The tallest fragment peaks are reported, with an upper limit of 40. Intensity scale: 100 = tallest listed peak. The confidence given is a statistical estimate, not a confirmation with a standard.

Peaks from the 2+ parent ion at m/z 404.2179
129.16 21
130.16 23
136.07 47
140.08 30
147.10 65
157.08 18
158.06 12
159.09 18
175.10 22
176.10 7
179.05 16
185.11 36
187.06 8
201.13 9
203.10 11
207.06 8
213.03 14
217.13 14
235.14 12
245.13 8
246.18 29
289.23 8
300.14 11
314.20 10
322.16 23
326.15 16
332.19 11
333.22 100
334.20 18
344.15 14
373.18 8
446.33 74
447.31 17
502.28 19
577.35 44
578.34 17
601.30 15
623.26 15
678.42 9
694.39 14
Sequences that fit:
1. ETMLSVK (high, 99%)
Elemental formula: C34H62N8O12S; Calculated mass: 806.4208 Da; Mass error: +0.6 ppm; Bond coverage: 6 of 6; Source protein: Mast cell carboxypeptidase A (Cpa3, P15089); Protein's organism: Mus musculus; Stretches of unproven order: none
Annotation: y1 = 147.10; y2 = 246.18; y3 = 333.22; y4 = 446.33; y5 = 577.35; y5^2+ = 289.23; y6 = 678.42; y1-H2O = 129.16; b2-H2O = 213.03; b3-H2O = 344.15; a2 = 203.10; y4 isotope = 447.31; y5 isotope = 578.34

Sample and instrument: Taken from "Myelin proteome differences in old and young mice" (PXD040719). Sample: Mus musculus. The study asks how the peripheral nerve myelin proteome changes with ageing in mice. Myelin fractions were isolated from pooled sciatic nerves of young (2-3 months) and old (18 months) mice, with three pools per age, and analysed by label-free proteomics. Sample conditions: strain: C57BL/6J; material: sciatic nerve myelin fraction (pooled nerves); extract: myelin isolated by sucrose gradient ultracentrifugation. Digest: trypsin. Instrument and fragmentation method: Orbitrap Fusion Lumos, HCD. MS2 resolution: low (0.5 m/z tolerance).